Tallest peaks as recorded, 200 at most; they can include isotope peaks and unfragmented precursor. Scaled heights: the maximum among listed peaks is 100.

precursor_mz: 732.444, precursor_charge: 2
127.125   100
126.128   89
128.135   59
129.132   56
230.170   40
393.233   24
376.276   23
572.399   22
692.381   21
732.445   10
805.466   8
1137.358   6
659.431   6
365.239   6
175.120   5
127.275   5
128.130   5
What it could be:
  [TMT6plex]-YIGEISPVK[TMT6plex], 0.99
Modified residues: a TMT 6/10/11-plex tag on the N-terminus and a TMT 6/10/11-plex tag on K9 | Elemental formula: C63[13C]8H116N12[15N]2O18 | Monoisotopic mass: 1462.8801 Da | Source protein: Glucose transporter 2 (slc2a2, Q102R8) | Organism: Danio rerio | Measured neutral mass: 1462.873 Da | Residues the ladder does not order: I2-E4, P7-V8
Fragment ions:
reporter ion	126.128
reporter ion	127.125
reporter ion	128.130
reporter ion	128.135
reporter ion	129.132
tag ion	230.170
a1	365.239
y1	376.276
b1	393.233
y3	572.399
y4	659.431
b4	692.381
prec++	732.445
b5	805.466

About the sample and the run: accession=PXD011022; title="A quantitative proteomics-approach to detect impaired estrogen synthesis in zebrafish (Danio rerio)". Species: Danio rerio. Recorded for this sample: material: liver; time: 21 days exposure. Proteolysis was carried out with trypsin. The instrument in this experiment was Q Exactive.